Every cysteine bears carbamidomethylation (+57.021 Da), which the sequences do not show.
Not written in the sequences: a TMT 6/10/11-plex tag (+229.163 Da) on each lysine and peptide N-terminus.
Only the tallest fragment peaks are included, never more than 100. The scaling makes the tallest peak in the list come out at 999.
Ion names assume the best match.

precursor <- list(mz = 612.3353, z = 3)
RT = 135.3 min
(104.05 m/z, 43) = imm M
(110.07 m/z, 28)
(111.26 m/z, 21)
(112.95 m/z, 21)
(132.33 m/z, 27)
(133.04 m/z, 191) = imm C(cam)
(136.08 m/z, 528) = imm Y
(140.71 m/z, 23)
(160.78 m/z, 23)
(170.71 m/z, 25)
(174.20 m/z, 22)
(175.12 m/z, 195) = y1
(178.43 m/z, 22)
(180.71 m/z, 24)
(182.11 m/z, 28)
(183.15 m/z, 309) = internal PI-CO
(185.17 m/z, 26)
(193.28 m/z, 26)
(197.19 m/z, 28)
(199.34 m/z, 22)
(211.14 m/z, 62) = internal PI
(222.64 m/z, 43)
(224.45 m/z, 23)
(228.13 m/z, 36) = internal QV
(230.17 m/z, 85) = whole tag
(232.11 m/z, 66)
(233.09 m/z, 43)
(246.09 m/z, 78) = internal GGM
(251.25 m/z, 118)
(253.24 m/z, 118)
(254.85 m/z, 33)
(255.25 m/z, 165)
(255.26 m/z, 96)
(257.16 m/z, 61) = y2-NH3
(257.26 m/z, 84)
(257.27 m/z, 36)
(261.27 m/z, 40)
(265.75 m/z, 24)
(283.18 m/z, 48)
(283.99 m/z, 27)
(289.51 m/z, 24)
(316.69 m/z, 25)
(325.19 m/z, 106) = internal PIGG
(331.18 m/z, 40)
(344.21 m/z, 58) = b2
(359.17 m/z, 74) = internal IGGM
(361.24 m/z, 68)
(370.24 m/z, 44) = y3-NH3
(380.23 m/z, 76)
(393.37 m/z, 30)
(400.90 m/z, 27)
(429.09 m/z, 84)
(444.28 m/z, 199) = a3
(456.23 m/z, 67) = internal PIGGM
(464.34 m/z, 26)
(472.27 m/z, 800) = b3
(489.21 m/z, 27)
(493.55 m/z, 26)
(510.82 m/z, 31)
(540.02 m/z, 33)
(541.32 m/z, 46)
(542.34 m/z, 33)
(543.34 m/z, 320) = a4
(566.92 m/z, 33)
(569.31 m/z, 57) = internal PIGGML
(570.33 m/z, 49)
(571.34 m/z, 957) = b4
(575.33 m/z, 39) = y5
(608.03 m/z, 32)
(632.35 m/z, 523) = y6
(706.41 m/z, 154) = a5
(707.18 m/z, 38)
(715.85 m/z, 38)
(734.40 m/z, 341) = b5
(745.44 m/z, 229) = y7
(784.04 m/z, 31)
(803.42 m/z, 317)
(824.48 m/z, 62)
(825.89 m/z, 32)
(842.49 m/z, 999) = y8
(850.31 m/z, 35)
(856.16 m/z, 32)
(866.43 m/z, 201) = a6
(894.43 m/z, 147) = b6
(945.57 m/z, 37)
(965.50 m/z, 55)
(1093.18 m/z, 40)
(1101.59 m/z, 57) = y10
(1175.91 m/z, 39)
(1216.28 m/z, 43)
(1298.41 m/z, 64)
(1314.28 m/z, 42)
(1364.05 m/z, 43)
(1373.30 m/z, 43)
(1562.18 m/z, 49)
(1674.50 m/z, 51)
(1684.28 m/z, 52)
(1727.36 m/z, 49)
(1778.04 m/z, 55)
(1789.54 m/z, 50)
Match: GGQVYCVPIGGMLVR [99%]
Modifications: only the fixed ones; Formula: C78[13C]4H136N21[15N]O21S2; Explained intensity: 68%; Bonds covered: 10 of 14; Protein match: Proteasome subunit beta (A0A3Q2D7G2); Protein's organism: Cyprinodon variegatus; Precursor neutral mass: 1833.984 Da; Order not fixed by the main ion series: G1-G2, G11-V14

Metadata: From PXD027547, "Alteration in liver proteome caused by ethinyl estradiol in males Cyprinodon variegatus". The sample was obtained from Cyprinodon variegatus. Recorded for this sample: run type: fraction series; material: liver; sex: male; TMT mix: 5 ethinyl estradiol 100 ng/L pools and 5 solvent control (DMSO) pools; time: 7 days exposure. Cleaved with trypsin. Acquisition instrument: LTQ Orbitrap Elite.